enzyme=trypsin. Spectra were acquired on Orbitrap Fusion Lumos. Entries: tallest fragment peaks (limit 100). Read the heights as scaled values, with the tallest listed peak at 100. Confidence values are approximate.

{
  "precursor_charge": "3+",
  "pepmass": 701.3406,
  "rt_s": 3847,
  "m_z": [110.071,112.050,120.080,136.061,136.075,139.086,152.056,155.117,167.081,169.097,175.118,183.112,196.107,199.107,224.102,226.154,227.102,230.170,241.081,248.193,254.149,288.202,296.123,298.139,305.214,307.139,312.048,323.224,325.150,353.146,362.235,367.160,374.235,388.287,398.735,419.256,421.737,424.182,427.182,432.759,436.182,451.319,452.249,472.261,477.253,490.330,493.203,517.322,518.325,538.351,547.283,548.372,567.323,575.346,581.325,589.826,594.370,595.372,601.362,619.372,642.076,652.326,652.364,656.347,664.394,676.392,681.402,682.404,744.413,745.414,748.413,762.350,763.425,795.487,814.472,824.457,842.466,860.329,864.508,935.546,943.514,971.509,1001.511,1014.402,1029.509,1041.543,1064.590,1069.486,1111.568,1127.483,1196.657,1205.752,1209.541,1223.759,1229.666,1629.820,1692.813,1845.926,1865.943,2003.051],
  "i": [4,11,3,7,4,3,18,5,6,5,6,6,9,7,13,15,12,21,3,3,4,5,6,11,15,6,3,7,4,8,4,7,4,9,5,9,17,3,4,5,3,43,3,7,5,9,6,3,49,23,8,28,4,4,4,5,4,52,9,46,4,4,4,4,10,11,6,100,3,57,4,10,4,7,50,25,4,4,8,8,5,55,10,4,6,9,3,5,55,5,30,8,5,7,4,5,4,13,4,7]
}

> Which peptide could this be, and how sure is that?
{"[+304.2071]-GGVTGS[+79.9663]PEAS[+79.9663]ISGSK[+304.2071]": "99%"}

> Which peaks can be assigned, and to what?
199.11 (internal PE-CO), 227.10 (internal PE), 298.14 (internal PEA), 305.21 (cleaved tag), 362.24 (b_1), 419.26 (b_2), 432.76 (y_6-H3PO4++), 451.32 (y_1), 490.33 (a_3), 518.33 (b_3), 538.35 (y_2), 581.33 (y_9-H3PO4++), 595.37 (y_3), 601.36 (b_4-H2O), 619.37 (b_4), 664.39 (y_4-H2O), 676.39 (b_5), 682.40 (y_4), 745.41 (b_6-H3PO4), 795.49 (y_5), 842.47 (b_7-H3PO4), 864.51 (y_6-H3PO4), 935.55 (y_7-H3PO4), 971.51 (b_8-H3PO4), 1064.59 (y_8-H3PO4), 1069.49 (b_8), 1209.54 (b_10-H3PO4)

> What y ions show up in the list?
y1, y2, y3, y4 and y5.